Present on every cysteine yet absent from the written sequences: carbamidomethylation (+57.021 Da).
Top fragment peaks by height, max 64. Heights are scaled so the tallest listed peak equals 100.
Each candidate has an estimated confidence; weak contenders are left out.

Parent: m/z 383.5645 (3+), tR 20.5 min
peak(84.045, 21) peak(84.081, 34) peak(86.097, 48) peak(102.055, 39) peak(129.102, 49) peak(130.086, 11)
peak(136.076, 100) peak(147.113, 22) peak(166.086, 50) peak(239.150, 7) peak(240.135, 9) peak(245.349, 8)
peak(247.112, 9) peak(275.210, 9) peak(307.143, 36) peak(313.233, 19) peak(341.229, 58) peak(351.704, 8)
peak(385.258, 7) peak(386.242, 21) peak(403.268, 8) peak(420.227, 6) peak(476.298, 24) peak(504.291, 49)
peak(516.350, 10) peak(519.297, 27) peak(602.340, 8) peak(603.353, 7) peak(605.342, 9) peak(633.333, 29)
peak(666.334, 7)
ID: RLAYEIQKK (prob. 99%)
Modifications: none; Elemental formula: C52H89N15O14; Calculated monoisotopic mass: 1147.6713 Da; Explained intensity: 76%; Bonds covered: 6 of 8; Protein match: 30S ribosomal protein S6 (rpsF, A0ACD4B662); Residues: 48-56
Peak identities: {"136.076": "Y immonium", "341.229": "b3", "129.102": "y1-H2O", "504.291": "b4", "86.097": "L/I immonium", "102.055": "E immonium", "84.081": "K-NH3 immonium", "633.333": "b5", "476.298": "a4", "147.113": "y1", "386.242": "y3-NH3", "84.045": "E-H2O immonium", "313.233": "a3", "130.086": "y1-NH3", "516.350": "y4", "605.342": "a5", "275.210": "y2", "403.268": "y3", "385.258": "y3-H2O"}

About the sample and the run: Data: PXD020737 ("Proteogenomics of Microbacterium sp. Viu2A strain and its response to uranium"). Sampled organism(s): Microbacterium sp. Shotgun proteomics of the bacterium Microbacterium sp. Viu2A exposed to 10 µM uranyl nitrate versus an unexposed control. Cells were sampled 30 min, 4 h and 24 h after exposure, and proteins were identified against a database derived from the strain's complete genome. The sample: strain: Viu2A. For digestion, trypsin was used. Spectra from Q Exactive HF.